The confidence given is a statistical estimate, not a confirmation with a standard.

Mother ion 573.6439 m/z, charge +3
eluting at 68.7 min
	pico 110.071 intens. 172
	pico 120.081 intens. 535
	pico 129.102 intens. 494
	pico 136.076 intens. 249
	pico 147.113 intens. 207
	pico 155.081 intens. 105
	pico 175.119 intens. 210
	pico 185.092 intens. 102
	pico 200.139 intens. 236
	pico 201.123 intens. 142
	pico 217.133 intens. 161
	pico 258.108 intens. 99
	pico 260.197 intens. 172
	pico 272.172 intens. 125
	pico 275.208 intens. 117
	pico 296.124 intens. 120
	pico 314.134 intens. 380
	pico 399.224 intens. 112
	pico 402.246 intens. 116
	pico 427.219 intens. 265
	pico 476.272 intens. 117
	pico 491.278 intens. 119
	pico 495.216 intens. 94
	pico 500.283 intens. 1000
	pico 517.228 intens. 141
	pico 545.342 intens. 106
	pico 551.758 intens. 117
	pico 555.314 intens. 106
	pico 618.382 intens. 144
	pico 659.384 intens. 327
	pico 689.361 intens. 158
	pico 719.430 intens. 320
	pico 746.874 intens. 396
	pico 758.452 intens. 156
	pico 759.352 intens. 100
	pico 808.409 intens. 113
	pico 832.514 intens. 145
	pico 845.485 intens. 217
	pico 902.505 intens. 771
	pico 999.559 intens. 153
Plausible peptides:
  (cam)-TKDDLEQLTTEIKK - 25%
  TK(cam)DDLEQLTTEIKK - 5%
Assigned peaks (best match): y1-H2O (129.10), y6 (719.43), y1 (147.11), y7 (832.51), y5 (618.38), b4 (517.23), y2 (275.21), b6 (759.35)

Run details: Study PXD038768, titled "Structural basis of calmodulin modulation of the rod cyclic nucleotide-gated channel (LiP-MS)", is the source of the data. The sample material stems from Bos taurus. Limited proteolysis coupled to mass spectrometry (LiP-MS) was used to map structural changes in the rod cyclic nucleotide-gated channel when it binds calmodulin, directly in native bovine rod outer segment membranes. Membrane suspensions were incubated with increasing amounts of calmodulin (0-3 ug) and briefly digested with proteinase K (LiP), or mock-treated with water as trypsin-only controls, in quadruplicates. Experimental condition: material: rod outer segment membranes. The sample was digested using trypsin. The instrument in this experiment was Orbitrap Exploris 480; ions were fragmented by HCD.